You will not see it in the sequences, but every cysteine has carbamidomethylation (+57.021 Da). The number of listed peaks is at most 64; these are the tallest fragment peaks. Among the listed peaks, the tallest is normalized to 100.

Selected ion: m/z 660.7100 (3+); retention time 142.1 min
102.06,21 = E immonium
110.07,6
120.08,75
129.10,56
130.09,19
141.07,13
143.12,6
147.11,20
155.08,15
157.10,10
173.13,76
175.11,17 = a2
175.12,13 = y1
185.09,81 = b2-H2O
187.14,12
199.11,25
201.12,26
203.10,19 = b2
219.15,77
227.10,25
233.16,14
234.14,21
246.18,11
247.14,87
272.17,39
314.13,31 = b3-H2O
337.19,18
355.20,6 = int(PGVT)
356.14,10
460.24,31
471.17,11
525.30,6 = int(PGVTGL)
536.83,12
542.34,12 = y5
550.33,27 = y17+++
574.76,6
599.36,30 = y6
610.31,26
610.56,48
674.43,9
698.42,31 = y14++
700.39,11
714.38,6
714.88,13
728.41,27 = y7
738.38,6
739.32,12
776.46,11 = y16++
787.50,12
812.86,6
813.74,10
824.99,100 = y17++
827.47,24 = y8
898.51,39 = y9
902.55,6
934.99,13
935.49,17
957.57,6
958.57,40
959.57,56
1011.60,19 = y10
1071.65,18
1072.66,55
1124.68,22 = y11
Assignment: TTEPGVTGLLLAVEGPAAKR
Confidence in the match: secure
Modified residues: none
Molecular formula: C87H150N24O28
Explained intensity: 33%
Source protein: Protein RRP5 homolog (PDCD11, Q14690)
Location: 982-1001
Protein's organism: Homo sapiens

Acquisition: Material from Homo sapiens was analysed. Digest: trypsin. These are HCD spectra.